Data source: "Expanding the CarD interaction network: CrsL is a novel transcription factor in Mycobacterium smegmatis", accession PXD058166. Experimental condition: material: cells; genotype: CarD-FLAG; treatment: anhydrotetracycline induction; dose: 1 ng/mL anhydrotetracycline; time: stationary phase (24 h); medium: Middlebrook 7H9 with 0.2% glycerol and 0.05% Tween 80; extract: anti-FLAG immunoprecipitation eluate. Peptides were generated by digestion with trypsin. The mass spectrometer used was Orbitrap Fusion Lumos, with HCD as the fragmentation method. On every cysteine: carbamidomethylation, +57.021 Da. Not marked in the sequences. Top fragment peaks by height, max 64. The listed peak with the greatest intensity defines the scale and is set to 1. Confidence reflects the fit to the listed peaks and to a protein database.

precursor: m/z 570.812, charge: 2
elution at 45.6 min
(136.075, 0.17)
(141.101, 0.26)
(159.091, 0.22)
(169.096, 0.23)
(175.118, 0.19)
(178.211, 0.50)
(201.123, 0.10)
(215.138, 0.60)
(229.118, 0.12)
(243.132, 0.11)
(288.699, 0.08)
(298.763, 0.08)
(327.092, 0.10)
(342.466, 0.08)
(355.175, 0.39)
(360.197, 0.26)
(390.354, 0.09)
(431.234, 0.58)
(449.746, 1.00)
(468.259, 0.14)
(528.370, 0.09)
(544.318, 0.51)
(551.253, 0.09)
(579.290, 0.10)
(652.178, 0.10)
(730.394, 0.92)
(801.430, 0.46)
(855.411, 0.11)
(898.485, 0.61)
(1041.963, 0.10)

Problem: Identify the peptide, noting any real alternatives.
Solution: ELPAWLAANR
Estimated confidence: 99%
Runners-up: none found

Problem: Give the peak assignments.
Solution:
141.101	PA-CO internal
159.091	immonium W
169.096	PA internal
175.118	y1
215.138	a2
243.132	b2
355.175	PAW internal
360.197	y3
431.234	y4
449.746	y8^2
468.259	LPAW internal
544.318	y5
579.290	b5-H2O
730.394	y6
801.430	y7
898.485	y8

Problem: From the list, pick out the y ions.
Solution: y1, y3, y4, y5, y6, y7 and y8.

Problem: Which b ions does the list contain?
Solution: b2.

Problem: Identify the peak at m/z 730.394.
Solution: m/z 730.394 represents y6, namely the last 6 residues (WLAANR), charge 1+.

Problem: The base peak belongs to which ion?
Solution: The signal at m/z 449.746 is annotated y8^2: the last 8 residues (PAWLAANR), charge 2+.